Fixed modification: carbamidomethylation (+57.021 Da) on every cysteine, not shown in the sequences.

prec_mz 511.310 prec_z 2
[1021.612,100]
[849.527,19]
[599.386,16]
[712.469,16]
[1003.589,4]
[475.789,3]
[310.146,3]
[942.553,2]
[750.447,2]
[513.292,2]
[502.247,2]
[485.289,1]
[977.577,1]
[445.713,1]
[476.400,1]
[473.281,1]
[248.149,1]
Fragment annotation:
y(4): 599.386
y(5): 712.469
y(6): 849.527
y(7)^2+: 475.789
b(3): 310.146
b(6): 750.447
precursor: 1021.612
Hits: {"ATHIK(hib)LPR": "probable, 90%"}
Mods: hydroxyisobutyrylation on K5 | Formula: C46H80N14O12 | Monoisotopic mass: 1020.6080 Da | Intensity explained: 90% | Bond coverage: 5 of 7 | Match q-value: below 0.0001 | Order taken from the database: K5-L6, P7-R8

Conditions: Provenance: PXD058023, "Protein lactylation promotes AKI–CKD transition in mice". Source organism: Mus musculus. Sample details: material: kidney. Protein digestion was performed with trypsin. The mass spectrometer was timsTOF Pro. Charge deconvolution was applied to those fragments whose charge was readable.